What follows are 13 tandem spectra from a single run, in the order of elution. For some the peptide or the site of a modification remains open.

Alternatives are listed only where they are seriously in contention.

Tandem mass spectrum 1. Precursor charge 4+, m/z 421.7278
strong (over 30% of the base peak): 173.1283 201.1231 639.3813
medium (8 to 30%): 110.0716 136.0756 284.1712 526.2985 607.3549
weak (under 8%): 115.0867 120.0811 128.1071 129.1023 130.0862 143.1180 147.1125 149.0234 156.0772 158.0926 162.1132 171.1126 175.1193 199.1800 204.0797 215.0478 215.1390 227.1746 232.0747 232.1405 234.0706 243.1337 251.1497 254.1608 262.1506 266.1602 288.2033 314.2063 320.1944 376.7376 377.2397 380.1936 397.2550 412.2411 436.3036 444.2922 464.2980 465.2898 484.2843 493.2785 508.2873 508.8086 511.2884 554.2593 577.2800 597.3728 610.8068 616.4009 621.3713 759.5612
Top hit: RPPLLARPDEGGYSR (90%)
Peaks accounted for: 175.1193 y1, 262.1506 y2, 554.2593 y10++, 610.8068 y11++, 254.1608 b2, 464.2980 b4, 508.8086 b9++, 158.0926 y1-NH3, 436.3036 a4, 136.0756 imm Y
Probably mixed in: SLLELHK (2+), giving 147.1125 y1, 201.1231 b2, 284.1712 y2, 314.2063 b3, 397.2550 y3, 526.2985 y4, 639.3813 y5

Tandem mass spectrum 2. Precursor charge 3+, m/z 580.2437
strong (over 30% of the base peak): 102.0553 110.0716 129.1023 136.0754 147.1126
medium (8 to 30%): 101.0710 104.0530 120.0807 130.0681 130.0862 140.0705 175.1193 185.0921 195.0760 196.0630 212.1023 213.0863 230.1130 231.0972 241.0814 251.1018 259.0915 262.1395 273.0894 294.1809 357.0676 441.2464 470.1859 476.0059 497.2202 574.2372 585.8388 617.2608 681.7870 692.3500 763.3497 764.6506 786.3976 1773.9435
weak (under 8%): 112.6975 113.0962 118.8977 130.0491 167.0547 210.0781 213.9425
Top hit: QTEEEEGEDNHFFK (90%)
Peaks accounted for: 147.1126 y1, 294.1809 y2, 441.2464 y3, 692.3500 y5, 497.2202 y8++, 230.1130 b2, 129.1023 y1-H2O, 130.0862 y1-NH3, 617.2608 y10-H2O++, 681.7870 y11-H2O++, 212.1023 b2-H2O, 213.0863 b2-NH3, 470.1859 b4-H2O, 101.0710 a1, 574.2372 prec-H2O+++, 102.0553 imm E, 110.0716 imm H, 120.0807 imm F

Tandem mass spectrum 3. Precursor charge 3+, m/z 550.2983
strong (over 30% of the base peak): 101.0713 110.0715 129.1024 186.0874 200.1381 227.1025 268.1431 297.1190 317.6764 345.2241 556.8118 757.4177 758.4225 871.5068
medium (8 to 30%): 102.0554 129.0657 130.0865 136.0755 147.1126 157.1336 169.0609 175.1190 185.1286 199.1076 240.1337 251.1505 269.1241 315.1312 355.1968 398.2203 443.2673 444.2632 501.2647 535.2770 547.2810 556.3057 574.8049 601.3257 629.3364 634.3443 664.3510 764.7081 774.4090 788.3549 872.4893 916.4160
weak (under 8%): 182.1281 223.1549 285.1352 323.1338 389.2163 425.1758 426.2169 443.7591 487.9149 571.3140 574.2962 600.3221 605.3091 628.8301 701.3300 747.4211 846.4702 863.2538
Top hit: HFIHVLQSGQINQK (90%)
Peaks accounted for: 147.1126 y1, 389.2163 y3, 774.4090 y7, 285.1352 b2, 398.2203 b3, 535.2770 b4, 268.1431 b4++, 634.3443 b5, 317.6764 b5++, 747.4211 b6, 574.2962 b10++, 129.1024 y1-H2O, 130.0865 y1-NH3, 501.2647 b9-H2O++, 101.0713 imm Q, 110.0715 imm H

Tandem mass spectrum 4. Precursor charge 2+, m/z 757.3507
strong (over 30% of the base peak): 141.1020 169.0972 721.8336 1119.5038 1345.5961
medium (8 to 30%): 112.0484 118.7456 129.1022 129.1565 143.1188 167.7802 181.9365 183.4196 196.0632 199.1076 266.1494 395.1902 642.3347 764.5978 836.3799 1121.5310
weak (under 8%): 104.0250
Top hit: APPEPADSLTEAC[Carbamidomethyl]R (90%)
Peaks accounted for: 836.3799 y7, 1119.5038 y10, 1345.5961 y12, 721.8336 y13++, 169.0972 b2, 266.1494 b3, 395.1902 b4, 141.1020 a2

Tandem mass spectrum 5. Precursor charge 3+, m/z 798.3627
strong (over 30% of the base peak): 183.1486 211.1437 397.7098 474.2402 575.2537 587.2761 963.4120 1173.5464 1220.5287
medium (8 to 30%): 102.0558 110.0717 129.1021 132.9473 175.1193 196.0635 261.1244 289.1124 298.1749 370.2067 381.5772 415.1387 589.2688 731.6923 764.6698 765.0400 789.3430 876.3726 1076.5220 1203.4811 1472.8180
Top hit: KFQDLC[Carbamidomethyl]EGNGAPLSSAEDNGQR (90%)
Peaks accounted for: 175.1193 y1, 474.2402 y4, 589.2688 y5, 789.3430 y7, 876.3726 y8, 963.4120 y9, 1173.5464 y11, 587.2761 y11++, 575.2537 b10++, 1220.5287 b11, 183.1486 PL-CO internal, 211.1437 PL internal, 298.1749 PLS internal, 102.0558 imm E

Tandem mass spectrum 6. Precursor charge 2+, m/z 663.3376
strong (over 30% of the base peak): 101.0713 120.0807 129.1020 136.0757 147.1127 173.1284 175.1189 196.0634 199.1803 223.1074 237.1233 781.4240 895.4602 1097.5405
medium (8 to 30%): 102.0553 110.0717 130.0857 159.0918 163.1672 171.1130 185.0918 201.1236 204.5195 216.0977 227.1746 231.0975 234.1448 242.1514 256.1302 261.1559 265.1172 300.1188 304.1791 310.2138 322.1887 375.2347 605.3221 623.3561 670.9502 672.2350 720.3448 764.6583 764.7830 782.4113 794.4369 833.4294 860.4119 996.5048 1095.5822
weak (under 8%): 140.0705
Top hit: ETSLNGTTFTVR (99%)
Peaks accounted for: 175.1189 y1, 375.2347 y3, 623.3561 y5, 781.4240 y7, 895.4602 y8, 1095.5822 y10, 231.0975 b2, 300.1188 b3-H2O, 102.0553 a1, 120.0807 imm F

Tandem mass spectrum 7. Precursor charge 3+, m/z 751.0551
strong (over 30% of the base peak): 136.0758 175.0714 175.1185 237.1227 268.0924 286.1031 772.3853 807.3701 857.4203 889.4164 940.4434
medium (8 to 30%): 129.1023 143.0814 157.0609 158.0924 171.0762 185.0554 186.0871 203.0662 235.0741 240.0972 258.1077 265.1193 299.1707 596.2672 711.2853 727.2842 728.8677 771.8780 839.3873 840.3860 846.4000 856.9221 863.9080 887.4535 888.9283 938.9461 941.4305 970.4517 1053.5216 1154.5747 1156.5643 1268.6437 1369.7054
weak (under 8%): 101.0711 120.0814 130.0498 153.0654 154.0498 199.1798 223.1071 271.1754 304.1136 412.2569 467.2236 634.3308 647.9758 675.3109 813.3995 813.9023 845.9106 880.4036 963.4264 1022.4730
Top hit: NALLLLPEEQQDPKQENGSK (90%)
Peaks accounted for: 887.4535 y8, 807.3701 y14++, 863.9080 y15++, 186.0871 b2, 299.1707 b3, 412.2569 b4, 129.1023 y1-H2O, 772.3853 y7-H2O, 158.0924 a2, 271.1754 a3, 101.0711 imm Q

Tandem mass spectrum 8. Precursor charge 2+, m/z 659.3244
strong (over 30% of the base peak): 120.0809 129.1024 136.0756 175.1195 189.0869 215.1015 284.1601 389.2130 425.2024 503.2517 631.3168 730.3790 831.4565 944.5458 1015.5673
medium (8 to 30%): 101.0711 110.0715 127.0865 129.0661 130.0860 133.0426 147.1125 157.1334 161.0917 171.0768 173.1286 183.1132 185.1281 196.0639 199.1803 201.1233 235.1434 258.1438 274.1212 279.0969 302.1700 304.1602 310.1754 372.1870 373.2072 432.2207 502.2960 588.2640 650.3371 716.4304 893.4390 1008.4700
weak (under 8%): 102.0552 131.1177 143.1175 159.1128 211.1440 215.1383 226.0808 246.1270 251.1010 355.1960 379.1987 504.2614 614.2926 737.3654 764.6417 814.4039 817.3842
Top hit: [Gln->pyro-Glu]-QVVDYVQAQER (99%)
Peaks accounted for: 175.1195 y1, 304.1602 y2, 432.2207 y3, 503.2517 y4, 631.3168 y5, 730.3790 y6, 893.4390 y7, 1008.4700 y8, 310.1754 b3, 425.2024 b4, 588.2640 b5, 614.2926 y5-NH3, 183.1132 a2, 101.0711 imm Q, 102.0552 imm E, 136.0756 imm Y
Probably mixed in: TSIAIDTIINQK (2+), giving 147.1125 y1, 189.0869 b2, 302.1700 b3, 373.2072 b4, 389.2130 y3, 502.2960 y4, 716.4304 y6, 831.4565 y7, 1015.5673 y9

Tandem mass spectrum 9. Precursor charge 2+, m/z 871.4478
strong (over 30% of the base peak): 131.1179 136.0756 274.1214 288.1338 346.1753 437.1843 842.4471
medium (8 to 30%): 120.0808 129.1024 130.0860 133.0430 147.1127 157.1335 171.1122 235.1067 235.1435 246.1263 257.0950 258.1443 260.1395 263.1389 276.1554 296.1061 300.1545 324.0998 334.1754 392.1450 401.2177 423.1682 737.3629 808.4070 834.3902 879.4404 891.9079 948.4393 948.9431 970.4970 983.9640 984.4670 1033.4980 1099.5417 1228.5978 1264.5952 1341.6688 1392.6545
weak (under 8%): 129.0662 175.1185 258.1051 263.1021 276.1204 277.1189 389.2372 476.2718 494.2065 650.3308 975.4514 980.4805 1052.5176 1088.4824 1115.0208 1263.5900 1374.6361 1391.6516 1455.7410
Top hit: TWIIEEQPNSAANLR (99%)
Peaks accounted for: 175.1185 y1, 842.4471 y8, 970.4970 y9, 1099.5417 y10, 1228.5978 y11, 1341.6688 y12, 288.1338 b2, 401.2177 b3, 980.4805 b8-NH3, 260.1395 a2

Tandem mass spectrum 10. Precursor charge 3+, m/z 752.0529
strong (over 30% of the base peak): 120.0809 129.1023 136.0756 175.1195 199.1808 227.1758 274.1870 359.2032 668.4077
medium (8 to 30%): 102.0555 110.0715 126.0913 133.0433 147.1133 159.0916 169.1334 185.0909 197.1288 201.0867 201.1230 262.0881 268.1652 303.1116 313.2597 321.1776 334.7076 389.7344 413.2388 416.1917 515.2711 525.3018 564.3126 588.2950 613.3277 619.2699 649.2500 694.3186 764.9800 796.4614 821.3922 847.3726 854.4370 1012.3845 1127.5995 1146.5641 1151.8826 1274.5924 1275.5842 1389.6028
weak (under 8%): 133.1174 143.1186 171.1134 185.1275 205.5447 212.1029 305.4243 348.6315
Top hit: ASPVAVGSSGAGADPSFQPVLPSR (90%)
Peaks accounted for: 175.1195 y1, 359.2032 y3, 668.4077 y6, 334.7076 y6++, 796.4614 y7, 564.3126 y10++, 525.3018 b6, 389.7344 y7-H2O++, 268.1652 PVA internal, 120.0809 imm F

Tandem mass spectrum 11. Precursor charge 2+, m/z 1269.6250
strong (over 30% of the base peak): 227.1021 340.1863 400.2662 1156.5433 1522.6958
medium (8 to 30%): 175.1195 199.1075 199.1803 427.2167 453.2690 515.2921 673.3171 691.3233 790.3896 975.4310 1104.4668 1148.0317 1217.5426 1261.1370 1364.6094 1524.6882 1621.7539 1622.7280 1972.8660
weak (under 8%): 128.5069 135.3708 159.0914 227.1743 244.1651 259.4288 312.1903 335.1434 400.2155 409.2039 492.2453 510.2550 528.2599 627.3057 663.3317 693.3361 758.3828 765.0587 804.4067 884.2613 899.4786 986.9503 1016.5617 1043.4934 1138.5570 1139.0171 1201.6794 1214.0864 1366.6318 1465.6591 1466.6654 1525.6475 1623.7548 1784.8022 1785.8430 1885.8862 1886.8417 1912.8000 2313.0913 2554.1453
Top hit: IIPEISTYVGTFLEGC[Carbamidomethyl]QDDPKR (99%)
Peaks accounted for: 175.1195 y1, 400.2662 y3, 515.2921 y4, 758.3828 y6, 975.4310 y8, 1104.4668 y9, 1217.5426 y10, 1364.6094 y11, 1465.6591 y12, 1522.6958 y13, 1621.7539 y14, 1784.8022 y15, 1885.8862 y16, 986.9503 y17++, 1043.4934 y18++, 1156.5433 y20++, 227.1743 b2, 453.2690 b4, 1016.5617 b9, 1148.0317 y20-NH3++, 899.4786 b8-H2O, 199.1803 a2, 1261.1370 prec-NH3++, 199.1075 PE-CO internal, 227.1021 PE internal, 340.1863 IPE internal, 427.2167 PEIS internal, 528.2599 PEIST internal, 691.3233 PEISTY internal, 1466.6654 y12 iso1

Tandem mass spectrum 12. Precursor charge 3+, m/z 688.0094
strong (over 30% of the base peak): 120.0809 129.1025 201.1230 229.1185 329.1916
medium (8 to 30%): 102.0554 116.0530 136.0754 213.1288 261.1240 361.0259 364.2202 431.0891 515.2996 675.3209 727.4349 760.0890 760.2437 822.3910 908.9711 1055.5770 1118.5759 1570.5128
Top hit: DLVGVVMNPSEVFC[Carbamidomethyl]SVPGR (90%)
Peaks accounted for: 329.1916 y3, 515.2996 y5, 675.3209 y6, 822.3910 y7, 229.1185 b2, 201.1230 a2, 102.0554 imm E, 120.0809 imm F

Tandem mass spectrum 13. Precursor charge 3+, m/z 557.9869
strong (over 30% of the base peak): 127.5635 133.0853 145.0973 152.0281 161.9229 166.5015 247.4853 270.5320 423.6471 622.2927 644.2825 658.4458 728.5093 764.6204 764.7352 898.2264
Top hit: TAAGDDLVASLVVSILK (60%); alternatively something unlisted (40%)
Peaks accounted for: 658.4458 y6, 644.2825 b7, 145.0973 a2

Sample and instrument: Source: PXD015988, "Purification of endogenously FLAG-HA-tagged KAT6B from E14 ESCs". In terms of species, the sample is from Mus musculus. Conditions of this sample: strain: E14 embryonic stem cells; material: nuclear extract; genotype: endogenous N-terminal FLAG-HA-tagged Kat6b; treatment: FLAG affinity purification, bait KAT6B; extract: anti-FLAG pull-down eluate, in-gel trypsin digest. The proteins were cleaved with trypsin. The fragmentation method was HCD, and the measurements were made on Orbitrap Fusion Lumos.